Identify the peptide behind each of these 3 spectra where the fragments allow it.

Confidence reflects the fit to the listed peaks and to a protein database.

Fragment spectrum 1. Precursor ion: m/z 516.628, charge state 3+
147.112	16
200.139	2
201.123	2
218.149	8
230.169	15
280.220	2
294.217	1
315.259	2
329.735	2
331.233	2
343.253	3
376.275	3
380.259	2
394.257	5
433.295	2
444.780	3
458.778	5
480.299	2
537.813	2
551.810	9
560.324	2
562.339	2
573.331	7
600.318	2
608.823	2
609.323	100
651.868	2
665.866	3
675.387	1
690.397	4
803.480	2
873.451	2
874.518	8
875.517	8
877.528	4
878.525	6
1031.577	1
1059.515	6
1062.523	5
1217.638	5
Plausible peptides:
- (tmt)-TDLEQENIK(tmt) | low, 45%
- (tmt)-ASEDAENLLK(tmt) | very low, 5%
- other | low, 50%
Different peptides fit this precursor.
Neutral mass: 1546.862 Da
Fragment matches for the first candidate:
551.810,y7++
600.318,y8-H2O++
609.323,y8++
1217.638,y8

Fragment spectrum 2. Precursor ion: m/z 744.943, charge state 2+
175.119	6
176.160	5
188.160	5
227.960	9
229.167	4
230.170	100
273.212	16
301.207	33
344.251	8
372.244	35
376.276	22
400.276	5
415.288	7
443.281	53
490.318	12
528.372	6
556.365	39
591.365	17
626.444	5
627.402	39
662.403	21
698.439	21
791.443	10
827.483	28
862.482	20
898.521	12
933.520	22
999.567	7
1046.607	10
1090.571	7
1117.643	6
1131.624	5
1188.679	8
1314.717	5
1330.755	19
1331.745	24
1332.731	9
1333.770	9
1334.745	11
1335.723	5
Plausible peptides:
- (tmt)-AAALAAEATNK(tmt) | very high, 99%
Mods: a TMT 6/10/11-plex tag on the N-terminus and a TMT 6/10/11-plex tag on K11
Neutral mass: 1487.871 Da
Fragment matches:
230.170,tag ion
273.212,a1
301.207,b1
344.251,a2
372.244,b2
376.276,y1
415.288,a3
443.281,b3
490.318,y2
528.372,a4
556.365,b4
591.365,y3
627.402,b5
662.403,y4
698.439,b6
791.443,y5
827.483,b7
862.482,y6
898.521,b8
933.520,y7
999.567,b9
1046.607,y8
1117.643,y9
1188.679,y10

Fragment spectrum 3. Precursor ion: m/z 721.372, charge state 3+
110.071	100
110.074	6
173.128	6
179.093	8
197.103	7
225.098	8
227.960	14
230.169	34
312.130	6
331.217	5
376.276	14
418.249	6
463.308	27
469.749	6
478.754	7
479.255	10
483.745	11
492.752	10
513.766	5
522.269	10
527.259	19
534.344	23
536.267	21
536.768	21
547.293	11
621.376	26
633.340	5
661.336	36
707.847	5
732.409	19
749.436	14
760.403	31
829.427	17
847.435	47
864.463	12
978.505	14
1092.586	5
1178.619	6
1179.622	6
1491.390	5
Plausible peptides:
- (tmt)-TSENVSHSLNDQSASK(tmt) | very high, 99%
Mods: a TMT 6/10/11-plex tag on the N-terminus and a TMT 6/10/11-plex tag on K16
Neutral mass: 2161.094 Da
Fragment matches:
110.071,immonium H
197.103,int(SH-CO)
225.098,int(SH)
230.169,tag ion
312.130,int(SHS)
331.217,b1
376.276,y1
418.249,b2
463.308,y2
483.745,b7-H2O++
492.752,b7++
527.259,b8-H2O++
534.344,y3
536.267,b8++
536.768,b8++ M+1
547.293,b3
621.376,y4
633.340,a4
661.336,b4
732.409,y5-NH3
749.436,y5
760.403,b5
829.427,b6-H2O
847.435,b6
864.463,y6
978.505,y7
1178.619,y9
1179.622,y9 M+1

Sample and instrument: The sample was sourced from Drosophila melanogaster. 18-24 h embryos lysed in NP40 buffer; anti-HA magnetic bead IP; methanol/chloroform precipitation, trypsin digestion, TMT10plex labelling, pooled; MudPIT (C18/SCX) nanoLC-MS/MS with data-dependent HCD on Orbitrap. Sample details: material: embryos; time: 18-24 h after egg laying; extract: anti-HA immunoprecipitation; mixed conditions: BRWD3-HA IP and Oregon-R control IP, 3 replicates each. Proteins were digested with trypsin. How were the spectra acquired? On Orbitrap Fusion, using HCD.